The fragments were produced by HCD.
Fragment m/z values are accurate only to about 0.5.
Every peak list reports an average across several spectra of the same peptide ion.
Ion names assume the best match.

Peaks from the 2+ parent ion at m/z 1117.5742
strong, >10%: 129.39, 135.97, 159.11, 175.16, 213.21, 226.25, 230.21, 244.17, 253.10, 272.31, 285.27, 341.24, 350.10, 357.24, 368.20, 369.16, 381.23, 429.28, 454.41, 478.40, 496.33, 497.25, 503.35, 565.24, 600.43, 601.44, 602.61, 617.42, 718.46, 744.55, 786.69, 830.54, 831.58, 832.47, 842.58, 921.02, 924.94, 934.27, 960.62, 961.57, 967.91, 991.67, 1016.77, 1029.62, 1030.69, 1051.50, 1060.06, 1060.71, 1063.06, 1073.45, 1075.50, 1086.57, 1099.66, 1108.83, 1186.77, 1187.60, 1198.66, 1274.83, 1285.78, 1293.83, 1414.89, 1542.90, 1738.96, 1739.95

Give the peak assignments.
y1 +R (175.16); y5 (503.35); y6 +N (617.42); y7 +T (718.46); y8 +L (831.58); y9 +E (960.62); y10 +I (1073.45); y11 +L (1186.77); y12 +V (1285.78); y13 +E (1414.89); y14 +Q (1542.90); y16 +PV (1738.96); y17++ +K (934.27); y18++ +D (991.67); y19++ +H (1060.06); b2 +DH (253.10); b3 +D (368.20); b4 +K (496.33); b11 (1274.83); y2-H2O (272.31); y4-NH3 (429.28); y6-NH3 (600.43); b3-H2O (350.10); b4-H2O (478.40); precursor-H2O++ (1108.83); b3 M+1 (369.16); b4 M+1 (497.25); y9 M+1 (961.57); y11 M+1 (1187.60); y16 M+1 (1739.95)

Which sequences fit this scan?
DHDKPVQEVLIELTNGGVDR
Estimated probability: 0.99
Also possible: none found

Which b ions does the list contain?
b2, b3, b4 and b11.